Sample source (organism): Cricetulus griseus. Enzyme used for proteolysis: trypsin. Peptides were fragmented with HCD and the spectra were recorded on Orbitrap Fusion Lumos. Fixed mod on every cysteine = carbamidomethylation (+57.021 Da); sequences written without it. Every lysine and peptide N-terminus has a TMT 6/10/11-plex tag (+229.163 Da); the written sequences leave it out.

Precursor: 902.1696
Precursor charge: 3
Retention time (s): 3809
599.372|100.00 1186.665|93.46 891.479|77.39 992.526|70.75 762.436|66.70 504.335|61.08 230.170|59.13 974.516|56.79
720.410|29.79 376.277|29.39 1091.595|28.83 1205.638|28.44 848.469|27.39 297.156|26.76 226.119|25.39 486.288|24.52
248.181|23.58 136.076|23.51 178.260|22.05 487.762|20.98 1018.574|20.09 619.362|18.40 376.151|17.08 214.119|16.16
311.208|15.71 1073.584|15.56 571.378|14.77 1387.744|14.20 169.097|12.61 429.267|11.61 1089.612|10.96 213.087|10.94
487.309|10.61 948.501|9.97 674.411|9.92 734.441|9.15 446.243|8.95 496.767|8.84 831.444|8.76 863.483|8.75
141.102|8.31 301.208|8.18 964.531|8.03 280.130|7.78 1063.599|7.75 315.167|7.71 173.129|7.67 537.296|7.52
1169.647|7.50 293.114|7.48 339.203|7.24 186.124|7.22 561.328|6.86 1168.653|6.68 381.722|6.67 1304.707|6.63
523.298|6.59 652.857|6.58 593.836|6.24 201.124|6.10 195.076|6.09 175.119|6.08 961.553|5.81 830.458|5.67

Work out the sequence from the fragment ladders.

The precursor has m/z 902.1696 and charge 3+, which gives a neutral mass of 2703.487 Da.

Take water plus a proton (19.018) as the start and read the y series from the C-terminus:
y1 376.277: +357.259 = K(+229.16)
y2 504.335: +128.058 = Q
y3 619.362: +115.027 = D
y4 720.410: +101.048 = T
y5 848.469: +128.059 = Q
y6 961.553: +113.084 = L/I
y7 1018.574: +57.021 = G
y8 1089.612: +71.038 = A
y9 1186.665: +97.053 = P
MH+ exceeds the last y ion by 1517.83, corresponding to a gap, left open

Beginning at a proton (1.007), read the b ions from the N-terminus:
b1 301.208: +300.201 = A with the terminal +229.16
b2 429.267: +128.059 = Q
b3 486.288: +57.021 = G
b4 599.372: +113.084 = L/I
b5 762.436: +163.064 = Y
b6 891.479: +129.043 = E
b7 992.526: +101.047 = T
b8 1091.595: +99.069 = V
b9 1205.638: +114.043 = N
b10 1304.707: +99.069 = V

b 1304.707 plus y 1186.665 differs from the neutral mass plus two protons by 214.13 = tentatively L/I + T, order unknown

From these steps alone: AQGLYETVNV{214.13}PAGLQTDQK. Each L may be isoleucine.

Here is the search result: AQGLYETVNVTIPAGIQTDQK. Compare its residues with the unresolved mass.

TI accounts for the 214.13 gap (calc. 214.132).
Peptide mass: 2703.485 Da (calculated).

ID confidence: 0.99
Matched peaks: y1 +K 376.277; y2 +Q 504.335; y3 +D 619.362; y4 +T 720.410; y5 +Q 848.469; y6 +I 961.553; y7 +G 1018.574; y8 +A 1089.612; y9 +P 1186.665; y9 2+ 593.836; b1 +A 301.208; b2 +Q 429.267; b3 +G 486.288; b4 +L 599.372; b5 +Y 762.436; b6 +E 891.479; b7 +T 992.526; b8 +V 1091.595; b9 +N 1205.638; b10 +V 1304.707; y2-NH3 487.309; y5-H2O 830.458; y5-NH3 831.444; y9-H2O 1168.653; y9-NH3 1169.647; b7-H2O 974.516; b8-H2O 1073.584; b11-H2O 1387.744; a4 571.378; a5 734.441; a6 863.483; a7 964.531; a8 1063.599; int PA-CO 141.102; int PA 169.097; int TV-CO 173.129; int VN-CO 186.124; int TV 201.124; int VN 214.119; int PAG 226.119; int YE 293.114; int TVN-H2O 297.156; int TVN 315.167; int IPAG 339.203; imm Y 136.076; cleaved tag 230.170